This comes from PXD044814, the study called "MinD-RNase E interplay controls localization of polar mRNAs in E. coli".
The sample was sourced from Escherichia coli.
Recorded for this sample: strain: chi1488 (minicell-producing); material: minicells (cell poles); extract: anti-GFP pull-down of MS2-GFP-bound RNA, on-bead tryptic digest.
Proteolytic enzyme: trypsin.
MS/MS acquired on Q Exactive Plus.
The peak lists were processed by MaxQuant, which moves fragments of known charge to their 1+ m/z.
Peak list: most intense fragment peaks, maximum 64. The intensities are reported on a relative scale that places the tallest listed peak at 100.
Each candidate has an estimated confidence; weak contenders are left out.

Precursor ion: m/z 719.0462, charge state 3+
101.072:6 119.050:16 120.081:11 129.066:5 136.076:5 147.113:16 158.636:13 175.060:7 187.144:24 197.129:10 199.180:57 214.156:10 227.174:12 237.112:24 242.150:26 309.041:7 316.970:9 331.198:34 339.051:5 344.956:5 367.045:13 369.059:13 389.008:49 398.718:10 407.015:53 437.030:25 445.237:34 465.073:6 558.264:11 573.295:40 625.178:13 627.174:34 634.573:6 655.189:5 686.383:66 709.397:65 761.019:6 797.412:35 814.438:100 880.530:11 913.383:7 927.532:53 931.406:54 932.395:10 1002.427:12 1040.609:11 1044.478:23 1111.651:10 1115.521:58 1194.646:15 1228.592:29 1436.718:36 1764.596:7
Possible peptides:
1. LIGSDDQSDIALLQIQNPSK | 0.99
Calculated mass: 2154.1168 Da
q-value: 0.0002
Taxon: Escherichia coli
Ion assignments:
- Imm-Q, 101.072
- y1, 147.113
- a2, 199.180
- int. LQ-CO, 214.156
- b2, 227.174
- int. LQ, 242.150
- y3, 331.198
- y7-H2O^2+, 398.718
- y4, 445.237
- y5, 573.295
- y6, 686.383
- y7-NH3, 797.412
- y7, 814.438
- b9-H2O, 913.383
- y8, 927.532
- b9, 931.406
- y9, 1040.609
- b10, 1044.478
- y10, 1111.651
- b11, 1115.521
- b12, 1228.592